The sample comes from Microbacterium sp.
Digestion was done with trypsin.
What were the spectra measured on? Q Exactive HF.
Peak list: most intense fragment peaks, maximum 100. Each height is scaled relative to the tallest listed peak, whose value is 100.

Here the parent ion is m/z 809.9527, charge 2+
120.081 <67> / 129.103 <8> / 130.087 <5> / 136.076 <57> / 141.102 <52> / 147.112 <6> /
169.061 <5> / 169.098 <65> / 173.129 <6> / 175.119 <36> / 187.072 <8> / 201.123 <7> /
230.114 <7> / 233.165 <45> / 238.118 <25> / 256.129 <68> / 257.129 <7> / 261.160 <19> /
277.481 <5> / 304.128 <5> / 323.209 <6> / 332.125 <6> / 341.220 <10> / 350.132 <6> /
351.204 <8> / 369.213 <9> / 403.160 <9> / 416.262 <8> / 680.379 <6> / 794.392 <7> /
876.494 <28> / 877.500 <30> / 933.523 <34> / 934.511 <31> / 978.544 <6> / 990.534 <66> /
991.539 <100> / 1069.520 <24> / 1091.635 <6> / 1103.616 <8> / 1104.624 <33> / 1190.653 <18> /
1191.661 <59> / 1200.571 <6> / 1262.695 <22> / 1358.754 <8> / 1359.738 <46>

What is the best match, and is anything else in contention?
- IFPASLGGPSYLGALR (prob. 99%)

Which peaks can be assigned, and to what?
ion	m/z
y1 +R	175.119
y4 +GAL	416.262
y8	876.494
y9 +G	933.523
y10 +G	990.534
y11 +L	1103.616
y12 +S	1190.653
y14 +PA	1358.754
b2 +IF	261.160
a2	233.165
int PAS-H2O	238.118
int PAS	256.129
int PASL	369.213
immonium F	120.081
immonium Y	136.076
y8 isotope	877.500

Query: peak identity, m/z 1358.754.
That's y14 at m/z 1358.754, in other words the last 14 residues (PASLGGPSYLGALR), charge 1+.